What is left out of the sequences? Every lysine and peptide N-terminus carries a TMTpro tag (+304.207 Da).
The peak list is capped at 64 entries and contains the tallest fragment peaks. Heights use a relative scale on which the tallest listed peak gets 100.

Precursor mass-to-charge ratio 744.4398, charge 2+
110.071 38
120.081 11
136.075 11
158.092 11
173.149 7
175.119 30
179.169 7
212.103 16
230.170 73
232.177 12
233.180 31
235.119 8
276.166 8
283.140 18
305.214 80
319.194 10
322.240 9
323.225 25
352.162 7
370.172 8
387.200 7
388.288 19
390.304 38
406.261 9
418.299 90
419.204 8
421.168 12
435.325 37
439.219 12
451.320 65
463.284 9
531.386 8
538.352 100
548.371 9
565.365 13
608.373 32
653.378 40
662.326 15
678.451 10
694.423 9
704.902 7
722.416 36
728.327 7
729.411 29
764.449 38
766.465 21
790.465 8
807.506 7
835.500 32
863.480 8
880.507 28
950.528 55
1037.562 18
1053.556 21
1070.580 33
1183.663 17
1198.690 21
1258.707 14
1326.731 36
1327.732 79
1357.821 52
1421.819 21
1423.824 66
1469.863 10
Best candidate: LW[Trp->Kynurenin]NLDSK
Probability: 90%
Mods: oxidation to kynurenine on W2
Molecular formula: C55[13C]14H112N12[15N]4O19
Calculated monoisotopic mass: 1486.8641 Da
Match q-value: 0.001
From protein: Striatin-3 (Strn3, Q9ERG2)
Location: 748-754
Measured neutral mass: 1486.865 Da
Fragment assignments:
| m/z | ion |
|---|---|
| 305.214 | tag ion |
| 390.304 | a1 |
| 418.299 | b1 |
| 451.320 | y1 |
| 538.352 | y2 |
| 608.373 | b2 |
| 653.378 | y3 |
| 694.423 | a3 |
| 722.416 | b3 |
| 766.465 | y4 |
| 807.506 | a4 |
| 835.500 | b4 |
| 863.480 | y5-NH3 |
| 880.507 | y5 |
| 950.528 | b5 |
| 1037.562 | b6 |
| 1053.556 | y6-NH3 |
| 1070.580 | y6 |

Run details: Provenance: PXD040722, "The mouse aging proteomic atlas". Sampled organism(s): Mus musculus. Enzyme: trypsin. The experiment used Orbitrap Fusion Lumos as its mass spectrometer.